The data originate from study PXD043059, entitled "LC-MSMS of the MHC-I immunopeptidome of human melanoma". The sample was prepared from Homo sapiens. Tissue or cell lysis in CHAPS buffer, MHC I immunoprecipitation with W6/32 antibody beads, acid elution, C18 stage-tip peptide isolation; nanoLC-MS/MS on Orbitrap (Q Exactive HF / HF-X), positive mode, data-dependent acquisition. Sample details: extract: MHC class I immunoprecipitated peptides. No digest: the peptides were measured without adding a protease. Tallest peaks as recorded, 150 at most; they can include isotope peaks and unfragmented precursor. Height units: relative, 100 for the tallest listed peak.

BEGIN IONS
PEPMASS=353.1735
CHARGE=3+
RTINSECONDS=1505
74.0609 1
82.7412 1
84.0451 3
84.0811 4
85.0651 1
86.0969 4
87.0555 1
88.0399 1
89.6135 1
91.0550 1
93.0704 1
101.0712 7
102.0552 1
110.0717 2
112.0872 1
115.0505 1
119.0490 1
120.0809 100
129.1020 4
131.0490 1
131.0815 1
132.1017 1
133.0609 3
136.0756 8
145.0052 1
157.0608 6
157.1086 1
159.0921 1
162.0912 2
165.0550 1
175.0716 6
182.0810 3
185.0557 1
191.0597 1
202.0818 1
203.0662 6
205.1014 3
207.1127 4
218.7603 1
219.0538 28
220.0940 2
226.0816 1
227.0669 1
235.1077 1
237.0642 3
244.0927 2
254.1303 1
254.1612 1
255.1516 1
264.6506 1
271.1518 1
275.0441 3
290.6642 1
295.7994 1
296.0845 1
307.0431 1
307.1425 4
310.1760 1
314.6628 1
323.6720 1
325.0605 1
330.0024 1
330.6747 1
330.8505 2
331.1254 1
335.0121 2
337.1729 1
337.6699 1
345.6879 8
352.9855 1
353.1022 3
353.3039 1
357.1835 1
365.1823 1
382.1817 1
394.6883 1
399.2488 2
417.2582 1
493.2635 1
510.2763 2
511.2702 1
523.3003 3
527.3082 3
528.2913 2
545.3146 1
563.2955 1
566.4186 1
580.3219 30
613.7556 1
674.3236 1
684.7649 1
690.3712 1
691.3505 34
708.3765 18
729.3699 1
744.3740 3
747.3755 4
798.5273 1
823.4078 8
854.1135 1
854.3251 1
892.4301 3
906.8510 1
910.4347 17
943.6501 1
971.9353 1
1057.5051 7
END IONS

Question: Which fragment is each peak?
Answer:
182.0810,y1
310.1760,y2
523.3003,y4
580.3219,y5
290.6642,y5^2
708.3765,y6
823.4078,y7
910.4347,y8
235.1077,b2
563.2955,y5-NH3
691.3505,y6-NH3
892.4301,y8-H2O
207.1127,a2
1057.5051,parent
87.0555,internal GG-CO
115.0505,internal GG
175.0716,internal SD-CO
185.0557,internal SD-H2O
203.0662,internal SD
244.0927,internal DQ
271.1518,internal GGR
331.1254,internal SDQ
399.2488,internal GGRK
84.0451,imm. Q-NH3
84.0811,imm. K-NH3
88.0399,imm. D
101.0712,imm. Q
112.0872,imm. R-NH3
120.0809,imm. F
136.0756,imm. Y

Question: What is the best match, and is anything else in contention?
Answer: FSDQGGRKY (99%)

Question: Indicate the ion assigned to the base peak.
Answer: The ion observed at m/z 120.0809 is imm. F. It represents the immonium ion of phenylalanine.